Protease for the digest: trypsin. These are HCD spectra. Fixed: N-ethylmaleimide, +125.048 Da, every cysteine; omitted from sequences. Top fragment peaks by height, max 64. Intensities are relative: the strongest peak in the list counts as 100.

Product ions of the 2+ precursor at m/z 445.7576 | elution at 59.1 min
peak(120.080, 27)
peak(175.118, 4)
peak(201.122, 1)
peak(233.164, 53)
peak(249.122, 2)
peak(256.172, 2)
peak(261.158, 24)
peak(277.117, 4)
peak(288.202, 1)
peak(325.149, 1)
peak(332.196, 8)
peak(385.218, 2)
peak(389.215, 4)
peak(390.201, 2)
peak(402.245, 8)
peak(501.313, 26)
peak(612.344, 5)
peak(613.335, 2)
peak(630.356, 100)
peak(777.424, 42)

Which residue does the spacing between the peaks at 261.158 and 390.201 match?
The separation is 129.043, consistent with glutamate (E) at residue mass 129.043.

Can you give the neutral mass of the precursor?
Applying (m/z − 1.00728) × 2 yields 889.501 Da.

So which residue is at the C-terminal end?
Arginine, i.e. R.

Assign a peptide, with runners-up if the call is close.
{"LFEVNLR": "99%"}

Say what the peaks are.
120.080: immonium F
175.118: y1
233.164: a2
249.122: FE-28 internal
261.158: b2
277.117: FE internal
288.202: y2
385.218: y3-17
389.215: y6^2
390.201: b3
402.245: y3
501.313: y4
612.344: y5-18
613.335: y5-17
630.356: y5
777.424: y6